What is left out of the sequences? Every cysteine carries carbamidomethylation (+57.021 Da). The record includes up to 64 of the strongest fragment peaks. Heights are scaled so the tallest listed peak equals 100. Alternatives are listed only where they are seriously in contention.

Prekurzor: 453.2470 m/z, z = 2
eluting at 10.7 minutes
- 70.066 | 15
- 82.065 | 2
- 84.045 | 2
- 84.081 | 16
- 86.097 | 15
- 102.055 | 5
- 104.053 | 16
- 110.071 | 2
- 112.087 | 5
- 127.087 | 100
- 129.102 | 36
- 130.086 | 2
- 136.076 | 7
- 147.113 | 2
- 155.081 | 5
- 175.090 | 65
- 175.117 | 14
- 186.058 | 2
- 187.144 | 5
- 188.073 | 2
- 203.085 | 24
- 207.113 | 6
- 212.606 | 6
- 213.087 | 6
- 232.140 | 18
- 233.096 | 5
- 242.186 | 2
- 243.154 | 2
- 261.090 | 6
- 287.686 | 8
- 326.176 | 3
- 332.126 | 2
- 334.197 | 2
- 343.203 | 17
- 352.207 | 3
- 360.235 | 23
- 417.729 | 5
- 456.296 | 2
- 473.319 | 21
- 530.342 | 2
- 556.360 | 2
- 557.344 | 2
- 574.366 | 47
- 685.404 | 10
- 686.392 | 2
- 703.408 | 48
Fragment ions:
m/z 84.05: E-18 immonium
m/z 84.08: K-17 immonium
m/z 86.10: L/I immonium
m/z 102.06: E immonium
m/z 104.05: M immonium
m/z 112.09: R-17 immonium
m/z 175.09: a2
m/z 175.12: y1
m/z 203.09: b2
m/z 232.14: y2
m/z 233.10: int ME-28
m/z 242.19: int LK
m/z 261.09: int ME
m/z 287.69: y5^2
m/z 332.13: b3
m/z 352.21: y6^2
m/z 360.24: y3
m/z 417.73: y7^2
m/z 456.30: y4-17
m/z 473.32: y4
m/z 556.36: y5-18
m/z 557.34: y5-17
m/z 574.37: y5
m/z 685.40: y6-18
m/z 703.41: y6
Candidates:
1. AMETLKGR | 99%
Elemental formula: C37H68N12O12S
Observed mass: 904.479 Da

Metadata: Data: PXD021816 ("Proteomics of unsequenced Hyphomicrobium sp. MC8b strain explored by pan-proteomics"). Species: Hyphomicrobium sp. MC8b. The sample: strain: MC8b; material: cells; medium: mineral minimal medium; time: exponential phase; genome: PRJEB40967. Proteins were subjected to digestion with trypsin. Recorded on Q Exactive HF.